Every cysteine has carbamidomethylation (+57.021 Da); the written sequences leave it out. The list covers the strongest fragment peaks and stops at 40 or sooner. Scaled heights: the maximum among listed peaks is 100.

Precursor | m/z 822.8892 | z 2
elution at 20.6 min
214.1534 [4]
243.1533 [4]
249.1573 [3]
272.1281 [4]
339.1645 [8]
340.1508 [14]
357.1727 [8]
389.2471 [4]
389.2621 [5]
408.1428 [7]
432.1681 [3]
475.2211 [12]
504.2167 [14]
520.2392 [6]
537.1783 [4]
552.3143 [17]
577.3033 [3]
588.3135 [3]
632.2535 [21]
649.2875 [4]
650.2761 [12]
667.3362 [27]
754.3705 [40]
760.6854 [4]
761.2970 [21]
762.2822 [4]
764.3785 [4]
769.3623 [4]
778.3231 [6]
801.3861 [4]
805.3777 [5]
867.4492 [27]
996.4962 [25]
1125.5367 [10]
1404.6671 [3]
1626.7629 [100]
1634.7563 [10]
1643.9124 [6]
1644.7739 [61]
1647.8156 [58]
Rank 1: QIDYEELSDYLTR
Match confidence: 99%
Modified residues: none; Molecular formula: C72H109N17O27; Intensity explained: 53%; Bonds covered: 8 of 12; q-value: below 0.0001; Organism: Saccharomyces cerevisiae; Measured neutral mass: 1643.764 Da; Residues the ladder does not order: Q1-D3, L11-R13
Peak identities: {"214.1534": "a2", "339.1645": "b3-H2O", "340.1508": "b3-NH3", "357.1727": "b3", "389.2471": "y3", "520.2392": "b4", "537.1783": "int(DYEE)", "552.3143": "y4", "632.2535": "b5-NH3", "649.2875": "b5", "667.3362": "y5", "754.3705": "y6", "761.2970": "b6-NH3", "778.3231": "b6", "867.4492": "y7", "996.4962": "y8", "1125.5367": "y9", "1644.7739": "prec"}

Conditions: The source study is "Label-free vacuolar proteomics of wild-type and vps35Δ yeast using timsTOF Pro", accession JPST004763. Sampled organism(s): Saccharomyces cerevisiae. The sample: strain: BY4741; material: isolated vacuoles; genotype: vps35 deletion; time: stationary phase. The proteins underwent trypsin digestion. The instrument in this experiment was timsTOF Pro.